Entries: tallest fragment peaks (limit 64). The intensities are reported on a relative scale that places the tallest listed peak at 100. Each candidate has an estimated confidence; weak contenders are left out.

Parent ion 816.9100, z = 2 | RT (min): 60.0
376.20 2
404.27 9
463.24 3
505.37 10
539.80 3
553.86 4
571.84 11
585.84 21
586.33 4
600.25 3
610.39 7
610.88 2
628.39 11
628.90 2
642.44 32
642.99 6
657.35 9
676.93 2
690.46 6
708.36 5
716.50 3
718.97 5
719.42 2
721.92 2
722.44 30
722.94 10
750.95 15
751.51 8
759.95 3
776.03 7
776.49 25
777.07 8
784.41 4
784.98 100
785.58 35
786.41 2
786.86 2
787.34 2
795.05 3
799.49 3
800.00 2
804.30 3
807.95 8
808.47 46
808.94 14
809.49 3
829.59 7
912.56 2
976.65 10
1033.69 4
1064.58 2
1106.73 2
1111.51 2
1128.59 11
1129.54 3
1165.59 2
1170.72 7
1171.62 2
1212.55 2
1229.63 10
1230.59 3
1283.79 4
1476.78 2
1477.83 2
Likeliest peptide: [TMTpro]-VTPNLM[Oxidation]GHLC[Carbamidomethyl]GN, confident, 99%
Modified residues: a TMTpro tag on the N-terminus, oxidation on M6 and carbamidomethylation on C10 | Molecular formula: C62[13C]7H114N18[15N]2O21S2 | Monoisotopic mass: 1631.8084 Da | Mass error: -1.8 ppm | Backbone bonds with an ion: 10 of 11 | Order not shown by the fragments: P3-N4
What each peak is:
404.27 b1+
463.24 y4+
505.37 b2+
585.84 b8++
600.25 y5+
642.44 b9++
657.35 y6+
716.50 b4+
722.44 b10++
750.95 b11++
787.34 y7-NH3+
804.30 y7+
807.95 precursor-H2O++
829.59 b5+
976.65 b6+
1033.69 b7+
1111.51 y10-NH3+
1128.59 y10+
1129.54 y10+ isotope
1170.72 b8+
1171.62 b8+ isotope
1212.55 y11-NH3+
1229.63 y11+
1230.59 y11+ isotope
1283.79 b9+

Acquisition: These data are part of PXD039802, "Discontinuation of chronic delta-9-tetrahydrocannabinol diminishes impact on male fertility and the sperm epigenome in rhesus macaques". The sample was prepared from Macaca mulatta. Enzyme used for proteolysis: trypsin. Instrument for these spectra: Orbitrap Fusion. Fragment m/z values are accurate only to about 0.5.